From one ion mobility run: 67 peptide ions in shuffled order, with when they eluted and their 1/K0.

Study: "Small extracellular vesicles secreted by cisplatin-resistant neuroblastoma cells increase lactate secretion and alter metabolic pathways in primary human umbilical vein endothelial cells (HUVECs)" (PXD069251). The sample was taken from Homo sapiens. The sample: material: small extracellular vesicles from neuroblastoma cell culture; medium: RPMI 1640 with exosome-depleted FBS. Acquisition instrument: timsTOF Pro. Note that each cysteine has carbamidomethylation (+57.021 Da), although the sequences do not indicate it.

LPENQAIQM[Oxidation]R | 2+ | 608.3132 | 14.3 min | 0.920
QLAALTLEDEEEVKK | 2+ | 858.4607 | 27.3 min | 1.127
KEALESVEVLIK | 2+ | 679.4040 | 32.8 min | 0.968
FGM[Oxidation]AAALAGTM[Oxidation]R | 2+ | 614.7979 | 18.8 min | 0.922
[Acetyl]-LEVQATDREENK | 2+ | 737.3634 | 15.6 min | 0.983
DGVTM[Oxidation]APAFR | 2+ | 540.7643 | 20.9 min | 0.833
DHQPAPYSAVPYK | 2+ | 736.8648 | 19.9 min | 0.973
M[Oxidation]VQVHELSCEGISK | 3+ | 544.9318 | 18.5 min | 0.814
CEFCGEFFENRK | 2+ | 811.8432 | 26.0 min | 1.026
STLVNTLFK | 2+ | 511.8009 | 35.3 min | 0.834
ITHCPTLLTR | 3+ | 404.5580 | 16.6 min | 0.748
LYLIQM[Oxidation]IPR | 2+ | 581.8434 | 36.7 min | 0.881
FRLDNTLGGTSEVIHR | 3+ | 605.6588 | 27.7 min | 0.903
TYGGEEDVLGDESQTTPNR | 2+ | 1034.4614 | 24.0 min | 1.139
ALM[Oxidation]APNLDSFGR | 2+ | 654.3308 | 33.7 min | 0.930
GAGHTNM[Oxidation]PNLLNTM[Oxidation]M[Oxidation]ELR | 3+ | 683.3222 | 23.6 min | 0.856
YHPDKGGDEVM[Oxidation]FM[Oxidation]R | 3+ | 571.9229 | 12.7 min | 0.829
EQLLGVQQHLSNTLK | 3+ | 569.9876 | 28.4 min | 0.817
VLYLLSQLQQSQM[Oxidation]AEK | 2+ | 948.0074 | 41.8 min | 1.133
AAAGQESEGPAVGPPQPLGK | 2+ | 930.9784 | 23.6 min | 1.101
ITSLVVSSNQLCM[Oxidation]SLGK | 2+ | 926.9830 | 36.1 min | 1.129
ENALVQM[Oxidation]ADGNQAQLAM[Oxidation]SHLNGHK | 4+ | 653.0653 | 21.6 min | 0.867
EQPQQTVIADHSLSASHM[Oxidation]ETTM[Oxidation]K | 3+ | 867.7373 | 16.7 min | 0.997
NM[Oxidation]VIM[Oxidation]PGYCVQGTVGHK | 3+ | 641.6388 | 21.1 min | 0.907
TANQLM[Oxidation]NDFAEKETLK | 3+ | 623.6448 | 22.9 min | 0.871
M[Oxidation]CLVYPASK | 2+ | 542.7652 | 17.9 min | 0.864
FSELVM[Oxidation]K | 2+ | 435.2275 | 16.8 min | 0.779
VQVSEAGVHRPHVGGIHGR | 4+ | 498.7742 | 11.5 min | 0.812
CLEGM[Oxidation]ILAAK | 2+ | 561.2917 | 25.9 min | 0.900
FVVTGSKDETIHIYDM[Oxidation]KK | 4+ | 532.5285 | 21.0 min | 0.786
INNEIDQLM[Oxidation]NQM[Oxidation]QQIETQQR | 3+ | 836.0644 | 29.2 min | 0.920
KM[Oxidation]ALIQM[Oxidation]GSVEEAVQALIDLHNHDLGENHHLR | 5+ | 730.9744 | 42.2 min | 0.939
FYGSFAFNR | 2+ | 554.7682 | 32.4 min | 0.858
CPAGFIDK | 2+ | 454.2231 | 16.8 min | 0.784
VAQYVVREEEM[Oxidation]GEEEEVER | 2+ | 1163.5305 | 21.8 min | 1.237
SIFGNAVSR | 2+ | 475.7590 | 22.3 min | 0.817
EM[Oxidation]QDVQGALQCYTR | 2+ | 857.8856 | 25.5 min | 1.042
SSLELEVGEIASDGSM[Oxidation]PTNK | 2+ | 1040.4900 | 36.0 min | 1.152
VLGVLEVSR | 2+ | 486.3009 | 29.7 min | 0.834
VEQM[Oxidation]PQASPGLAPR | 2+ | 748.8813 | 16.6 min | 0.991
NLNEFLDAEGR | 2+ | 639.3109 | 32.2 min | 0.919
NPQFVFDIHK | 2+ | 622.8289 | 29.2 min | 0.932
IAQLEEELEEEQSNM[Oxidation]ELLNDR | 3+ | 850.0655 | 39.5 min | 0.973
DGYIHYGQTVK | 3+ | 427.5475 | 17.3 min | 0.729
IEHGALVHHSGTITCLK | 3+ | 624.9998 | 14.0 min | 0.880
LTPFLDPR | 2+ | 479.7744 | 31.2 min | 0.824
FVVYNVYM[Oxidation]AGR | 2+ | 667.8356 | 31.4 min | 0.930
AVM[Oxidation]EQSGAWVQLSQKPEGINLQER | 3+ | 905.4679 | 34.1 min | 0.974
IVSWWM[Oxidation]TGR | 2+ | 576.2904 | 33.1 min | 0.854
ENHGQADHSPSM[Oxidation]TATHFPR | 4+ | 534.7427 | 10.1 min | 0.815
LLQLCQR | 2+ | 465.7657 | 20.2 min | 0.819
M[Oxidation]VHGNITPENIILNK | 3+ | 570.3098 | 28.6 min | 0.780
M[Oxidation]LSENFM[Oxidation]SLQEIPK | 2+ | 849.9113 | 34.6 min | 1.050
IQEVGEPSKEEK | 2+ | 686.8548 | 9.8 min | 0.990
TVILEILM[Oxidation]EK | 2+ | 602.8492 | 43.2 min | 0.912
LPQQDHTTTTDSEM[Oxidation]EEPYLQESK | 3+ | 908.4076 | 20.0 min | 0.960
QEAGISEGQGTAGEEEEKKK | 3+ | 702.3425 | 9.5 min | 0.898
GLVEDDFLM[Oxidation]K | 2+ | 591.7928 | 33.4 min | 0.898
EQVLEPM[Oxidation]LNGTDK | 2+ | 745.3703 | 23.4 min | 0.991
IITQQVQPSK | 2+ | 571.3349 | 13.4 min | 0.874
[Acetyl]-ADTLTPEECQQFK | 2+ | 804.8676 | 25.4 min | 1.031
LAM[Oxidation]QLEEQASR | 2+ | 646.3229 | 15.6 min | 0.918
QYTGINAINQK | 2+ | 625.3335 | 18.5 min | 0.920
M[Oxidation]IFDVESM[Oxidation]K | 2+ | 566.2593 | 22.8 min | 0.848
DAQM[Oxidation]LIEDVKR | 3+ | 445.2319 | 24.3 min | 0.743
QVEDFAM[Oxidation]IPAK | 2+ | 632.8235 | 26.5 min | 0.917
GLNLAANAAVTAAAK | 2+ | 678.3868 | 28.5 min | 1.029